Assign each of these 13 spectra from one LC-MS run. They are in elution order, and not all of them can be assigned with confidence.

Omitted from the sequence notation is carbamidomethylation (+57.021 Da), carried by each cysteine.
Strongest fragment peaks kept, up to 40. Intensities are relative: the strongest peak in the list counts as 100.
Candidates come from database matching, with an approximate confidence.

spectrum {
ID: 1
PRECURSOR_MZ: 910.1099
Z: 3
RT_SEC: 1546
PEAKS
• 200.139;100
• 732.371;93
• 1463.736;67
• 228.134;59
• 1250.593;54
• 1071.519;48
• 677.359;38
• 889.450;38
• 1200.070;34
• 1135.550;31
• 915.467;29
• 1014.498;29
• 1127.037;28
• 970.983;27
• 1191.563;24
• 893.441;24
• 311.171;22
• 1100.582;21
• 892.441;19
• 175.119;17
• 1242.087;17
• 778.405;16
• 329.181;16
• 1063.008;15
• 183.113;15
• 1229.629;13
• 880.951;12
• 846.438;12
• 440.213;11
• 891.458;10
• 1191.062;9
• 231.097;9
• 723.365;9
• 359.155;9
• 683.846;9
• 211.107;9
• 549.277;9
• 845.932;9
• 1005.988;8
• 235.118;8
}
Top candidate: NLTEQNSYSNIPHEGKHTPLYER via the M+1 peak, probability 0.99
Chemical formula: C118H179N35O40; Calculated monoisotopic mass: 2726.3049 Da
Assignments:
* 175.119 = y1
* 677.359 = y5
* 778.405 = y6
* 915.467 = y7
* 1100.582 = y9
* 1229.629 = y10
* 683.846 = y11²⁺
* 1463.736 = y12
* 732.371 = y12²⁺
* 845.932 = y14²⁺
* 889.450 = y15²⁺
* 970.983 = y16²⁺
* 1014.498 = y17²⁺
* 1071.519 = y18²⁺
* 1135.550 = y19²⁺
* 1200.070 = y20²⁺
* 1250.593 = y21²⁺
* 228.134 = b2
* 329.181 = b3
* 723.365 = y12-H2O²⁺
* 1005.988 = y17-NH3²⁺
* 1063.008 = y18-NH3²⁺
* 1127.037 = y19-NH3²⁺
* 1191.062 = y20-H2O²⁺
* 1191.563 = y20-NH3²⁺
* 1242.087 = y21-NH3²⁺
* 211.107 = b2-NH3
* 311.171 = b3-H2O
* 440.213 = b4-H2O
* 200.139 = a2
* 231.097 = TE internal
* 235.118 = PH internal
* 359.155 = TEQ internal
* 549.277 = PHEGK internal
* 846.438 = y14²⁺+i

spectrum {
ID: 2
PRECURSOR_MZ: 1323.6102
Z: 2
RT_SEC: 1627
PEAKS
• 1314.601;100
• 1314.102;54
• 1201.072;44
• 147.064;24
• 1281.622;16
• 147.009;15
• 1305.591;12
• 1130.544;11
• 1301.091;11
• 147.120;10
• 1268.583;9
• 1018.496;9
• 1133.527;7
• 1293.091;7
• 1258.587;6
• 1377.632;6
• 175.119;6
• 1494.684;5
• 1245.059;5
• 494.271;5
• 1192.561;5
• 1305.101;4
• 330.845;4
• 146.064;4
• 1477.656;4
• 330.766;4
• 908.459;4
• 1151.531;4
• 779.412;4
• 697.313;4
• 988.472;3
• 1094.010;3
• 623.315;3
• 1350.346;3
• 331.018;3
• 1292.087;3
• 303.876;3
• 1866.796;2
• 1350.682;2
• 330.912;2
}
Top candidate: EDITHTYKYPEGSSEEREAFTR via the M+1 peak, probability 0.99
Chemical formula: C114H169N31O42; Calculated monoisotopic mass: 2644.2041 Da
Assignments:
* 175.119 = y1
* 494.271 = y4
* 623.315 = y5
* 779.412 = y6
* 908.459 = y7
* 1268.583 = y11
* 1494.684 = y13
* 1094.010 = y18²⁺
* 1201.072 = y20²⁺
* 1258.587 = y21²⁺
* 697.313 = b6
* 988.472 = b8
* 1151.531 = b9
* 1377.632 = b11
* 1866.796 = b16
* 1477.656 = y13-NH3
* 1192.561 = y20-NH3²⁺
* 1133.527 = b9-H2O
* 1314.102 = parent-H2O²⁺
* 1314.601 = parent-NH3²⁺

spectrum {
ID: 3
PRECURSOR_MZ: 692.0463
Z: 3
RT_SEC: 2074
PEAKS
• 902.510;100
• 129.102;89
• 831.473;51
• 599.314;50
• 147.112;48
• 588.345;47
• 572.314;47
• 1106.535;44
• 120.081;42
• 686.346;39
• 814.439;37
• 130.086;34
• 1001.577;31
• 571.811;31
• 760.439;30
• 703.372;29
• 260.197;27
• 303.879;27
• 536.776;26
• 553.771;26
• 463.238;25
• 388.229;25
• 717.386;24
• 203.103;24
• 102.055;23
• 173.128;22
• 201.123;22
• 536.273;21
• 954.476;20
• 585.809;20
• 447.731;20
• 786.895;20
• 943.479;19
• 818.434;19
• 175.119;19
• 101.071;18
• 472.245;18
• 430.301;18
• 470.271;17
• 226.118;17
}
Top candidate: ARLEESKEQVAAMQAGLLK via the M+2 peak, probability 0.99
Chemical formula: C88H154N26O29S; Calculated monoisotopic mass: 2071.1096 Da
Assignments:
* 147.112 = y1
* 260.197 = y2
* 430.301 = y4
* 760.439 = y7
* 831.473 = y8
* 902.510 = y9
* 1001.577 = y10
* 470.271 = b4
* 599.314 = b5
* 686.346 = b6
* 814.439 = b7
* 943.479 = b8
* 472.245 = b8²⁺
* 536.273 = b9²⁺
* 585.809 = b10²⁺
* 129.102 = y1-H2O
* 130.086 = y1-NH3
* 463.238 = b8-H2O²⁺
* 101.071 = Q immonium
* 102.055 = E immonium
* 536.776 = b9²⁺+i

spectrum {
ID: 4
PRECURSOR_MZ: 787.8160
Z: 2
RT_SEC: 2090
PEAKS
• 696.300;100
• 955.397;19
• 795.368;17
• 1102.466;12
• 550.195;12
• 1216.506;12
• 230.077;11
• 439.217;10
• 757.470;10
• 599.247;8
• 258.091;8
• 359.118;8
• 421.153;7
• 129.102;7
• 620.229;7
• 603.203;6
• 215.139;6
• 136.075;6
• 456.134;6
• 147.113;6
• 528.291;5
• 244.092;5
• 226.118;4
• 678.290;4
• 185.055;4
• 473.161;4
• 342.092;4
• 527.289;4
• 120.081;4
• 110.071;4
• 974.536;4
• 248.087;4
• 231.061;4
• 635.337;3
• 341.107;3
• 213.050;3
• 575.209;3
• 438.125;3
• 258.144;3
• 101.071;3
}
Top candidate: DNQ(deam)NFCVPCYEK, probability 0.50 / DN(deam)QNFCVPCYEK, probability 0.50
Too few site-determining ions to place the modification firmly.
Assignments, taking the likeliest candidate:
* 147.113 = y1
* 439.217 = y3
* 599.247 = y4
* 696.300 = y5
* 795.368 = y6
* 955.397 = y7
* 1102.466 = y8
* 1216.506 = y9
* 230.077 = b2
* 359.118 = b3
* 473.161 = b4
* 620.229 = b5
* 129.102 = y1-H2O
* 258.144 = y2-H2O
* 678.290 = y5-H2O
* 213.050 = b2-NH3
* 341.107 = b3-H2O
* 342.092 = b3-NH3
* 456.134 = b4-NH3
* 603.203 = b5-NH3
* 244.092 = NQ(deam) internal
* 258.091 = PC internal
* 421.153 = PCY internal
* 550.195 = PCYE internal
* 120.081 = F immonium
* 136.075 = Y immonium

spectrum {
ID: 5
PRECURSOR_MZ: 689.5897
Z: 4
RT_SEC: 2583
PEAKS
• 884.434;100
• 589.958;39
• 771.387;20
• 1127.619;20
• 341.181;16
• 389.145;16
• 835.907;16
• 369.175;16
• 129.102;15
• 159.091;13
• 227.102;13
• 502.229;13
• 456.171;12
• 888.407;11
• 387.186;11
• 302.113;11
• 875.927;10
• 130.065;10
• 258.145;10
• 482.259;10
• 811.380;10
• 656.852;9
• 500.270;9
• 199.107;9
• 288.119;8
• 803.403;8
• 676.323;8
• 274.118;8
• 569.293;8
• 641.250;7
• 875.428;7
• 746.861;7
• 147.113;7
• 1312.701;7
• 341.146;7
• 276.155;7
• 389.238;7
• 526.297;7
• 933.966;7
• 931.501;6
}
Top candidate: ESAVLSWDVPENDGGAPVKNYHIEK via the M+1 peak, probability 0.99
Chemical formula: C122H184N32O41; Calculated monoisotopic mass: 2753.3297 Da
Assignments:
* 147.113 = y1
* 276.155 = y2
* 389.238 = y3
* 526.297 = y4
* 803.403 = y6
* 931.501 = y7
* 1127.619 = y9
* 1312.701 = y12
* 656.852 = y12²⁺
* 771.387 = y14²⁺
* 835.907 = y15²⁺
* 884.434 = y16²⁺
* 589.958 = y16³⁺
* 933.966 = y17²⁺
* 288.119 = b3
* 387.186 = b4
* 500.270 = b5
* 888.407 = b8
* 129.102 = y1-H2O
* 258.145 = y2-H2O
* 875.428 = y16-H2O²⁺
* 875.927 = y16-NH3²⁺
* 369.175 = b4-H2O
* 482.259 = b5-H2O
* 569.293 = b6-H2O
* 199.107 = PE-CO internal
* 227.102 = PE internal
* 274.118 = SW internal
* 302.113 = WD internal
* 341.146 = PEN internal
* 389.145 = SWD internal
* 456.171 = PEND internal
* 502.229 = LSWD internal
* 159.091 = W immonium

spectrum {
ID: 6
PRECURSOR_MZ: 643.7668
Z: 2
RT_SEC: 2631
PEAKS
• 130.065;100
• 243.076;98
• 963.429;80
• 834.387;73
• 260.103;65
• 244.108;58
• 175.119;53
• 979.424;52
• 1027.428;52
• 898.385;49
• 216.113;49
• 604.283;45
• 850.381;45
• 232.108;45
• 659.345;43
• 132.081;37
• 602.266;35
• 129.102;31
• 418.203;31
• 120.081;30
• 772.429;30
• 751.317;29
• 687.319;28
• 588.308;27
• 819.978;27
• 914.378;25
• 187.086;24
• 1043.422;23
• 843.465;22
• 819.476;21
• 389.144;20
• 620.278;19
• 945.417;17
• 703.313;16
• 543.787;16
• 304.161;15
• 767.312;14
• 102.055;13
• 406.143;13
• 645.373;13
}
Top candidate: GWEFM(diox)WNER, probability 0.90
Chemical formula: C58H75N15O17S; Calculated monoisotopic mass: 1285.5186 Da
Assignments:
* 175.119 = y1
* 304.161 = y2
* 418.203 = y3
* 604.283 = y4
* 767.312 = y5
* 914.378 = y6
* 1043.422 = y7
* 244.108 = b2
* 216.113 = a2
* 102.055 = E immonium
* 120.081 = F immonium

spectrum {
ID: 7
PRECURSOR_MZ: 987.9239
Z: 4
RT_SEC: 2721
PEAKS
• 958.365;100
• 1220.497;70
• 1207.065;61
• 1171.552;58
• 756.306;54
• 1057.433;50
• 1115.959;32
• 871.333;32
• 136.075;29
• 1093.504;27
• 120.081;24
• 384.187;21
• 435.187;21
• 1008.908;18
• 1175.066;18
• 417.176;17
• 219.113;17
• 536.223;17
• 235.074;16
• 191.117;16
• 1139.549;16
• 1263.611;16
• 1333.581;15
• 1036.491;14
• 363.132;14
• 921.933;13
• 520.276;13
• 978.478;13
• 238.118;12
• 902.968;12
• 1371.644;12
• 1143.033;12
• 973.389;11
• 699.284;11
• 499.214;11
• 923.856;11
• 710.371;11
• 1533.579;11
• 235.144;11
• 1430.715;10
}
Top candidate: SM(ox)QPGSDQNHFCQPTDVAVDPGTGAIYVSDGYCNSR via the M+2 peak, probability 0.90
Chemical formula: C163H244N48O61S3; Calculated monoisotopic mass: 3945.6629 Da
Assignments:
* 536.223 = y4
* 699.284 = y5
* 756.306 = y6
* 871.333 = y7
* 958.365 = y8
* 1057.433 = y9
* 1220.497 = y10
* 1333.581 = y11
* 235.074 = b2
* 363.132 = b3
* 1533.579 = b13
* 923.856 = b16²⁺
* 973.389 = b17²⁺
* 1008.908 = b18²⁺
* 1115.959 = b20²⁺
* 384.187 = PGTGA internal
* 120.081 = F immonium
* 136.075 = Y immonium

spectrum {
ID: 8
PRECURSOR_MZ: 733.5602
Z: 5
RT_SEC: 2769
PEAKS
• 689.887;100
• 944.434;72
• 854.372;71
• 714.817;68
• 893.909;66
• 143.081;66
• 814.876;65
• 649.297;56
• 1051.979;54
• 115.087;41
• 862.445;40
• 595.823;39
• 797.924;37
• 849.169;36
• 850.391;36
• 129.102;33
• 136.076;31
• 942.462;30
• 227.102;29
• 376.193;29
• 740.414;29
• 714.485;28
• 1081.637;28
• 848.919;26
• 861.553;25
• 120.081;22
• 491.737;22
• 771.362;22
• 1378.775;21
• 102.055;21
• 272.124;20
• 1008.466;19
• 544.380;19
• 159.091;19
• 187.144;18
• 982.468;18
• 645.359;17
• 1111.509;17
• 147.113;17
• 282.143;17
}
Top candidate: AAEPPSPPGKVTLTDVSQTSASLMWEKPEHDGGSR via the M+1 peak, probability 0.90
Chemical formula: C157H248N44O55S; Calculated monoisotopic mass: 3661.7682 Da
Assignments:
* 376.193 = y4
* 854.372 = y8
* 982.468 = y9
* 491.737 = y9²⁺
* 1111.509 = y10
* 649.297 = y11²⁺
* 714.817 = y12²⁺
* 771.362 = y13²⁺
* 814.876 = y14²⁺
* 850.391 = y15²⁺
* 893.909 = y16²⁺
* 944.434 = y17²⁺
* 1008.466 = y18²⁺
* 1051.979 = y19²⁺
* 143.081 = b2
* 272.124 = b3
* 115.087 = a2
* 227.102 = EP internal
* 282.143 = PPS internal
* 102.055 = E immonium
* 159.091 = W immonium

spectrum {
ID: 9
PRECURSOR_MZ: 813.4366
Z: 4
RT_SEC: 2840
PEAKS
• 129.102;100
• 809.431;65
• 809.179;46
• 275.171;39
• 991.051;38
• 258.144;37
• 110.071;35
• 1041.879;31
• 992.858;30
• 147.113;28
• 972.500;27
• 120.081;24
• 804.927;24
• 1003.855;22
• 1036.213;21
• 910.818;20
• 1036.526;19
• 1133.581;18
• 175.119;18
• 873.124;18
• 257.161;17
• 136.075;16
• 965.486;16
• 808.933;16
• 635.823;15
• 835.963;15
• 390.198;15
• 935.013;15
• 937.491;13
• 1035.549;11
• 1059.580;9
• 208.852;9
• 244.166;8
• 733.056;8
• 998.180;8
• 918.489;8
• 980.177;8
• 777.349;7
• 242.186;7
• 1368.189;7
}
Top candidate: KLAEQELIETSERVQLLHSQNTSLIN(deam)QK, probability 0.90
Chemical formula: C139H236N40O49; Calculated monoisotopic mass: 3249.7205 Da
Assignments:
* 147.113 = y1
* 275.171 = y2
* 390.198 = y3
* 918.489 = y8
* 1133.581 = y10
* 635.823 = y11²⁺
* 733.056 = y19³⁺
* 980.177 = y25³⁺
* 1003.855 = y26³⁺
* 242.186 = b2
* 991.051 = b17²⁺
* 1059.580 = b18²⁺
* 992.858 = b26³⁺
* 1035.549 = b27³⁺
* 129.102 = y1-H2O
* 257.161 = y2-H2O
* 258.144 = y2-NH3
* 804.927 = b14-H2O²⁺
* 808.933 = parent-H2O⁴⁺
* 809.179 = parent-NH3⁴⁺
* 110.071 = H immonium
* 809.431 = parent-NH3⁴⁺+i

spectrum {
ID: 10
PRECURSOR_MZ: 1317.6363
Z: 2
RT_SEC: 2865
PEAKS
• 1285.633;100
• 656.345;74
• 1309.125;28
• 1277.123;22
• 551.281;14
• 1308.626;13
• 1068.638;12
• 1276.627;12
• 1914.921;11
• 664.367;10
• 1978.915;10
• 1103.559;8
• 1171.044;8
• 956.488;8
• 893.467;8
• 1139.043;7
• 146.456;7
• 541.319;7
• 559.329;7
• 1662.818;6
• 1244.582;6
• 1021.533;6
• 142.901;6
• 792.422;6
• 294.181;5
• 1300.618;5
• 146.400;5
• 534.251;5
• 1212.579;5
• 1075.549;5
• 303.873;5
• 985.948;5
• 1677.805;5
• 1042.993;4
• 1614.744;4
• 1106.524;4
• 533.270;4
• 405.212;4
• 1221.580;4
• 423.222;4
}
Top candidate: KRAGGAN(deam)SNVFSM(ox)FEQTQIQEFK, probability 0.98
Chemical formula: C114H176N32O38S; Calculated monoisotopic mass: 2633.2544 Da
Assignments:
* 294.181 = y2
* 423.222 = y3
* 551.281 = y4
* 664.367 = y5
* 792.422 = y6
* 893.467 = y7
* 1021.533 = y8
* 1978.915 = y16
* 541.319 = b6
* 656.345 = b7
* 956.488 = b10
* 1103.559 = b11
* 985.948 = b18²⁺
* 1106.524 = b20²⁺
* 1171.044 = b21²⁺
* 1244.582 = b22²⁺
* 405.212 = y3-H2O
* 533.270 = y4-H2O
* 534.251 = y4-NH3
* 1914.921 = y16-CH4SO
* 1285.633 = parent-CH4SO²⁺
* 1308.626 = parent-H2O²⁺
* 1309.125 = parent-NH3²⁺

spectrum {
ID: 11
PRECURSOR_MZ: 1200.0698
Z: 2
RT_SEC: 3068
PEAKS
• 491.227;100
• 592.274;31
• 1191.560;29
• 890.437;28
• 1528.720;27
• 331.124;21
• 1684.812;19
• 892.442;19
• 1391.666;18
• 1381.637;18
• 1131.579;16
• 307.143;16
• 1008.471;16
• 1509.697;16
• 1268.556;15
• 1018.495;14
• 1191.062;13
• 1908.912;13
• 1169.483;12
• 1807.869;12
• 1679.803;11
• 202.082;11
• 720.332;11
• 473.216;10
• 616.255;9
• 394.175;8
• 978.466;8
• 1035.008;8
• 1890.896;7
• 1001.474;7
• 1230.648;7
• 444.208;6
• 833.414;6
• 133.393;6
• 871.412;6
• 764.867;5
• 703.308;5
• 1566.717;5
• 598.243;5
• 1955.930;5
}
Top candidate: none found

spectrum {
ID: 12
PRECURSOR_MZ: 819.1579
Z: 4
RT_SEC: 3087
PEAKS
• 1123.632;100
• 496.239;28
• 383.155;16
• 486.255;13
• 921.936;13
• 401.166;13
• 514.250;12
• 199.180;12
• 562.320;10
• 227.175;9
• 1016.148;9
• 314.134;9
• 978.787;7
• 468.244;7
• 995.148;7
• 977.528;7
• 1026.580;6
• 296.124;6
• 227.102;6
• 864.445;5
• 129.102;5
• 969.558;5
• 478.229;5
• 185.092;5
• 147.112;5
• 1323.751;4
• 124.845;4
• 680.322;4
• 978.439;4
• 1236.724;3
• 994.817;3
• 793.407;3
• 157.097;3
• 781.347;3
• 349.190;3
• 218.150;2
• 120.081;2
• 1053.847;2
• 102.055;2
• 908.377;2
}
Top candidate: ILIYNRPNM(ox)EAVPLAPGRDLDWDEEMAK via the M+1 peak, probability 0.80 / ILIYNRP(ox)NMEAVPLAPGRDLDWDEEMAK via the M+1 peak, probability 0.05
Too few site-determining ions to place the modification firmly.
Assignments, taking the likeliest candidate:
* 147.112 = y1
* 218.150 = y2
* 349.190 = y3
* 478.229 = y4
* 908.377 = y7
* 781.347 = y13²⁺
* 921.936 = y16²⁺
* 1016.148 = y26³⁺
* 1053.847 = y27³⁺
* 227.175 = b2
* 129.102 = y1-H2O
* 199.180 = a2
* 102.055 = E immonium

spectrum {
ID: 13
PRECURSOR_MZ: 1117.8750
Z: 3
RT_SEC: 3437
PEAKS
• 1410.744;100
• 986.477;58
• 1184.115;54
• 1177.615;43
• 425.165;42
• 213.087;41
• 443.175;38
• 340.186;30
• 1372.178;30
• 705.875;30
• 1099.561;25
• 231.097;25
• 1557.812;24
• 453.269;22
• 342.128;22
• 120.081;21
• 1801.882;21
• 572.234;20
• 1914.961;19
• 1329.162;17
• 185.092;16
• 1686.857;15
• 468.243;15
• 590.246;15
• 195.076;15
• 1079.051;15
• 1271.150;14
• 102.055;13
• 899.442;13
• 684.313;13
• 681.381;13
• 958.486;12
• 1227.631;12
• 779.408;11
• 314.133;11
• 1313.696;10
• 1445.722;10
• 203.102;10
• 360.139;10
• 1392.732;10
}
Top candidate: ETETFSDSSPIEIIDEFPTLISSKTDSFSK via the M+1 peak, probability 0.99
Chemical formula: C148H228N32O56; Calculated monoisotopic mass: 3349.5977 Da
Assignments:
* 468.243 = y4
* 684.313 = y6
* 899.442 = y8
* 986.477 = y9
* 1099.561 = y10
* 1313.696 = y12
* 1410.744 = y13
* 705.875 = y13²⁺
* 1557.812 = y14
* 779.408 = y14²⁺
* 1686.857 = y15
* 1801.882 = y16
* 1914.961 = y17
* 1079.051 = y19²⁺
* 1184.115 = y21²⁺
* 1227.631 = y22²⁺
* 1271.150 = y23²⁺
* 1372.178 = y25²⁺
* 1445.722 = y26²⁺
* 231.097 = b2
* 360.139 = b3
* 1392.732 = y13-H2O
* 213.087 = b2-H2O
* 342.128 = b3-H2O
* 443.175 = b4-H2O
* 590.246 = b5-H2O
* 102.055 = a1
* 203.102 = a2
* 185.092 = SP internal
* 340.186 = PIE internal
* 453.269 = PIEI internal
* 681.381 = PIEIID internal
* 120.081 = F immonium

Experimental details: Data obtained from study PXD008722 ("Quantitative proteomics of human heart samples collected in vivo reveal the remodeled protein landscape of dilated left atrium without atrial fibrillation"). The analysed material came from Homo sapiens. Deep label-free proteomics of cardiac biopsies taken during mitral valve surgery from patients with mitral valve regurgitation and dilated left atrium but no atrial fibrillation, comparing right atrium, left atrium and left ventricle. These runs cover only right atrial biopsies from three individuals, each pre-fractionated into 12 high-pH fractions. Experimental condition: material: right atrium biopsy; clinical group: mitral valve regurgitation; fraction: 8. The protease here was trypsin. The instrument in this experiment was Q Exactive; ions were fragmented by HCD.